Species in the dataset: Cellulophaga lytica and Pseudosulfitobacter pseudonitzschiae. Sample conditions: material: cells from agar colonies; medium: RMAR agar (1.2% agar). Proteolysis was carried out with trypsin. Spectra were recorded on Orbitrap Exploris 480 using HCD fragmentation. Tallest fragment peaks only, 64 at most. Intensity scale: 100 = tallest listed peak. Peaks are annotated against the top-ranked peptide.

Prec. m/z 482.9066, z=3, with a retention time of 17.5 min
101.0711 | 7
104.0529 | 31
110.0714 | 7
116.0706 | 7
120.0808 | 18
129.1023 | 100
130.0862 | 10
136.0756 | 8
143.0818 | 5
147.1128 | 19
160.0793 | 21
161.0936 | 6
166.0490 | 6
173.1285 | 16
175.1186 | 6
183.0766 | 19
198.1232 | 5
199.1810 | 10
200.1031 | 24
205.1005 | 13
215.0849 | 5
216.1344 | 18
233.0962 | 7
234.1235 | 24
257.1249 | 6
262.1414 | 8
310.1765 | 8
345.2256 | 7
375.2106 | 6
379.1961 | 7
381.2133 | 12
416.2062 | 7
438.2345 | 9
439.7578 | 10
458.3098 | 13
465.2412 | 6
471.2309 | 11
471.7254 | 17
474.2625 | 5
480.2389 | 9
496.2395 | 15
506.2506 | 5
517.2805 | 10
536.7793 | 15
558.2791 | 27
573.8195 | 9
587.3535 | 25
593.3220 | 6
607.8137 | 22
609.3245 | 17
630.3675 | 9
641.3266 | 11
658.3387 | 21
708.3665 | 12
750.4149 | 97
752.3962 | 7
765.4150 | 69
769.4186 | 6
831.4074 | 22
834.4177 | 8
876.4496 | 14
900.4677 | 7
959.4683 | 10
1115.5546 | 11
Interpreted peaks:
101.0711 → imm. Q
104.0529 → imm. M
110.0714 → imm. H
129.1023 → y1-H2O
130.0862 → y1-NH3
147.1128 → y1
205.1005 → a2
215.0849 → b2-H2O
233.0962 → b2
262.1414 → y2
506.2506 → y8-NH3++
558.2791 → y9++
607.8137 → y10++
641.3266 → y5
658.3387 → y11++
752.3962 → y6-NH3
769.4186 → y6
900.4677 → y7
1115.5546 → y9
Candidate sequences:
* MTVSQMKHEIDK [very high, 99%]
Monoisotopic mass: 1445.7007 Da
Explained intensity: 33%
Bonds covered: 8 of 11
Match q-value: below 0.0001
Protein's organism: Cellulophaga lytica
Neutral mass: 1445.698 Da
Residues whose order the peaks leave open: S4-Q5, H8-I10